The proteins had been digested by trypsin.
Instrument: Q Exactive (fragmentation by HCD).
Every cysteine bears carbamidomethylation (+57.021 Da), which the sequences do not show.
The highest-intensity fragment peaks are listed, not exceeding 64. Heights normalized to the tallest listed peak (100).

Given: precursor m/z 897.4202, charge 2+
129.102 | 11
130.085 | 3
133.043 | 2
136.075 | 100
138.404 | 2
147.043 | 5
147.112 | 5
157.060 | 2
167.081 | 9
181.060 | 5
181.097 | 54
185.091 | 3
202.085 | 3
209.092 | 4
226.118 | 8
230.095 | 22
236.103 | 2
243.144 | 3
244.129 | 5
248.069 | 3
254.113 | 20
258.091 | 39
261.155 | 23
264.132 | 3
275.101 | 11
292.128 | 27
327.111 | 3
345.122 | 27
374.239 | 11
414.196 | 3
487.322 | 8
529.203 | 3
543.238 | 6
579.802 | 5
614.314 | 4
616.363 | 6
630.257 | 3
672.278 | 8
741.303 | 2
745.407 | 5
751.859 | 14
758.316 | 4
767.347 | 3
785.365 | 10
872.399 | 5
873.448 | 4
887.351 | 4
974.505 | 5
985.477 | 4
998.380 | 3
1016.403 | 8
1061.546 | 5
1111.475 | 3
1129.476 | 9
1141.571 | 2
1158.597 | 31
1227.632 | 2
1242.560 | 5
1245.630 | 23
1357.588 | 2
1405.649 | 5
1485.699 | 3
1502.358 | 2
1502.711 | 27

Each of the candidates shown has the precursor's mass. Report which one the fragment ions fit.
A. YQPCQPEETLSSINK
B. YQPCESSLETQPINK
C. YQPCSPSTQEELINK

YQPCSPSTQEELINK (C).

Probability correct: 99%
Peak identities:
mz,ion
136.075,imm. Y
258.091,internal PC
1158.597,y10
292.128,b2
345.122,internal PCS
1502.711,y13
261.155,y2
1245.630,y11
230.095,internal PC-CO
751.859,y13++
275.101,b2-NH3
374.239,y3
129.102,y1-H2O
167.081,internal SP-H2O
487.322,y4
226.118,internal QP
672.278,internal PSTQEE
616.363,y5
543.238,internal PSTQE
1405.649,y12
745.407,y6
244.129,y2-NH3
974.505,y8
1061.546,y9
579.802,y10++
147.112,y1
614.314,y11-H2O++
130.085,y1-NH3
248.069,internal CS
630.257,internal PCSPST
529.203,internal PCSPS
327.111,internal PCS-H2O
185.091,internal SP
414.196,internal PSTQ
243.144,y2-H2O
264.132,a2
133.043,imm. C(cam)
1141.571,y10-NH3